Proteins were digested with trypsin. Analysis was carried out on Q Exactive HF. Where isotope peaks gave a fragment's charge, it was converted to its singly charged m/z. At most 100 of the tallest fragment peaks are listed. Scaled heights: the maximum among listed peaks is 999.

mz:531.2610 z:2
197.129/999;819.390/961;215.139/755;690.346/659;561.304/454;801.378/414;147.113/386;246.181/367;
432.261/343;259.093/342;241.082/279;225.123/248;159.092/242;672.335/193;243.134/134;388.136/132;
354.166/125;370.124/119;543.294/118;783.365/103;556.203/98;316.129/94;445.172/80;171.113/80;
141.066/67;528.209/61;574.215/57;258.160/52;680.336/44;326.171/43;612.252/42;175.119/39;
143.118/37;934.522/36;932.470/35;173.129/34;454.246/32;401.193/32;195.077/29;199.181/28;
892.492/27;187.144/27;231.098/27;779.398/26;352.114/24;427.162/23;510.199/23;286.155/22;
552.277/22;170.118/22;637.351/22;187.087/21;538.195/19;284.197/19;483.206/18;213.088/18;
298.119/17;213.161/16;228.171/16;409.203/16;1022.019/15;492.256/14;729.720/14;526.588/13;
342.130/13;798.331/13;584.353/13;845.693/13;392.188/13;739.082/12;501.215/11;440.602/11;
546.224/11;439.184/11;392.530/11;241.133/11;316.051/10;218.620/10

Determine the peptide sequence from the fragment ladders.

Charge 2+ and m/z 531.2610 put the neutral mass of the precursor at 1060.507 Da.

y ions: C-terminus first, starting mass water plus a proton (19.018):
y1 147.113: +128.095 = K
y2 246.181: +99.068 = V
y3 432.261: +186.080 = W
y4 561.304: +129.043 = E
y5 690.346: +129.042 = E
y6 819.390: +129.044 = E
y7 932.470: +113.080 = L/I
What is left from the last y ion to MH+: 129.04 = E

Start at 1.007 (a proton) and follow the b series from the N-terminus:
b2 243.134: +242.127 = a gap that could be E + L/I, or K + N
b4 501.215: +258.081 = possibly E + E

Sequence matched: ELEEEWVK (theoretical mass 1060.508 Da). Telling L from I takes more than these masses.

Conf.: very strong, 99%
Ion assignments: 819.39 [y6], 215.14 [a2], 690.35 [y5], 561.30 [y4], 801.38 [y6-H2O], 147.11 [y1], 246.18 [y2], 432.26 [y3], 259.09 [internal-EE], 241.08 [internal-EE-H2O], 225.12 [b2-H2O], 159.09 [immonium W], 672.34 [y5-H2O], 243.13 [b2], 388.14 [internal-EEE], 354.17 [b3-H2O], 370.12 [internal-EEE-H2O], 543.29 [y4-H2O], 316.13 [internal-EW], 445.17 [internal-EEW], 574.22 [internal-EEEW], 258.16 [internal-WV-CO], 612.25 [b5-H2O], 932.47 [y7], 401.19 [y6-H2O++], 231.10 [internal-EE-CO], 427.16 [internal-EEW-H2O], 286.16 [internal-WV], 483.21 [b4-H2O], 298.12 [internal-EW-H2O], 228.17 [y2-H2O], 798.33 [b6-H2O], 501.22 [b4]